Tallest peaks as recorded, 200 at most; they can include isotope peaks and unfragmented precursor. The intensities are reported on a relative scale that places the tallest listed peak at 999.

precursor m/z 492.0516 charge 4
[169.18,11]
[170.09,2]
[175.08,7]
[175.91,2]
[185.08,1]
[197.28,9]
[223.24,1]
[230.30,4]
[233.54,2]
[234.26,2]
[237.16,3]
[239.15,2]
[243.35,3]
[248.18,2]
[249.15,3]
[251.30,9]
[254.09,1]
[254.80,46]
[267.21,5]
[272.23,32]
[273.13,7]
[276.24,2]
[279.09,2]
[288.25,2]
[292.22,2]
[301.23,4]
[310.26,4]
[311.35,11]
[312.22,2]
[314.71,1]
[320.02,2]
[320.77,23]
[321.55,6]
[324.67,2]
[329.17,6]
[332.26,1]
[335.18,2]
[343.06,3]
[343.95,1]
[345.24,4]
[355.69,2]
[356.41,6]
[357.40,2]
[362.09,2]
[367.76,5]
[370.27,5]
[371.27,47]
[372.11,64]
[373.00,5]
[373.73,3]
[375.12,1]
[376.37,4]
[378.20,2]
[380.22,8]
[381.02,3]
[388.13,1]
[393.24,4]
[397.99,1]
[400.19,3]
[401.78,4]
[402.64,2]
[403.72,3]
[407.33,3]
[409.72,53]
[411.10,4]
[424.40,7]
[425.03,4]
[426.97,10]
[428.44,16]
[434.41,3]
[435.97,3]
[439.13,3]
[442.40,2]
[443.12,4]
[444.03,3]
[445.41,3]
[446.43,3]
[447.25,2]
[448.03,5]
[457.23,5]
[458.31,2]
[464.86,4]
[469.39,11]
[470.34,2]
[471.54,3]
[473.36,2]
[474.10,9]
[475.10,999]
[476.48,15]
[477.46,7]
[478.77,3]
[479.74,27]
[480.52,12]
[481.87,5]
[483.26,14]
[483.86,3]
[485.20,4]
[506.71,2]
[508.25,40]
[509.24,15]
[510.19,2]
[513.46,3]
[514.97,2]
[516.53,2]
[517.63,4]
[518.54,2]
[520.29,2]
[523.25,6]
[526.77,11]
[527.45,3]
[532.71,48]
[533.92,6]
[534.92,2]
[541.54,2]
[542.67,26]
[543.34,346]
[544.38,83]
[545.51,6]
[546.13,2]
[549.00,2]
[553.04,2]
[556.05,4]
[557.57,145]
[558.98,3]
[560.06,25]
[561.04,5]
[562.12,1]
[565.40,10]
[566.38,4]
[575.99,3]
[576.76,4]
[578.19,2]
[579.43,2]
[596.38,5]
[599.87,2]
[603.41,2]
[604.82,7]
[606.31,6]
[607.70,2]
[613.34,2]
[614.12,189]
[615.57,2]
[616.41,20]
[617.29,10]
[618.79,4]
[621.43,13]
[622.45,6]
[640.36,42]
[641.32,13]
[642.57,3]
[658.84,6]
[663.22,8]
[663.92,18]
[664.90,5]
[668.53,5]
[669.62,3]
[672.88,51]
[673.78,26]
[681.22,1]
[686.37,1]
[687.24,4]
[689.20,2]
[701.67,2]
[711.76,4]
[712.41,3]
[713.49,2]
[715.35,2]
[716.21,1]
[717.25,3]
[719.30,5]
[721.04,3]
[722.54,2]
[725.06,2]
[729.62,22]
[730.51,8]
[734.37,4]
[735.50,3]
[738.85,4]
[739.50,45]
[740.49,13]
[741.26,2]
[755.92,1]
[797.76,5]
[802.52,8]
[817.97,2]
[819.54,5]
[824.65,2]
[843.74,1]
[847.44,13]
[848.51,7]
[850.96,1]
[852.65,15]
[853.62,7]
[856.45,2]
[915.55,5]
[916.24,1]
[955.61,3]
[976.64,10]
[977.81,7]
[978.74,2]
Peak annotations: 254.80: y4++ | 272.23: y2 | 371.27: y3 | 372.11: y9+++ | 409.72: y10+++ | 475.10: y12+++ | 479.74: y8-H2O++ | 508.25: y4 | 509.24: y4 iso1 | 543.34: b3 | 544.38: b3 iso1 | 557.57: y9++ | 560.06: b8++ | 614.12: y10++ | 616.41: b9++ | 640.36: b4 | 641.32: b4 iso1 | 672.88: b10++ | 729.62: b11++ | 739.50: b5 | 740.49: b5 iso1
Candidate: [TMT6plex]-VVDPVLHELLLHVPR
Reliability: 99%
Not ruled out: nothing close
Chemical formula: C89[13C]4H154N23[15N]O22; Matched intensity: 73%; Source protein: Non-specific serine/threonine protein kinase (PAPYR_6853, A0ABQ8UGS5); Location: 399-413; Organism: Paratrimastix pyriformis; Measured neutral mass: 1964.177 Da

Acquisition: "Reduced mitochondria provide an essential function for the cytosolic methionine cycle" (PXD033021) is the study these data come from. The biological source of the sample is Paratrimastix pyriformis. Cleaved with trypsin. Tandem mass spectra were obtained on Orbitrap Fusion by means of CID fragmentation. The fragment scans are low resolution (about ±0.5 m/z).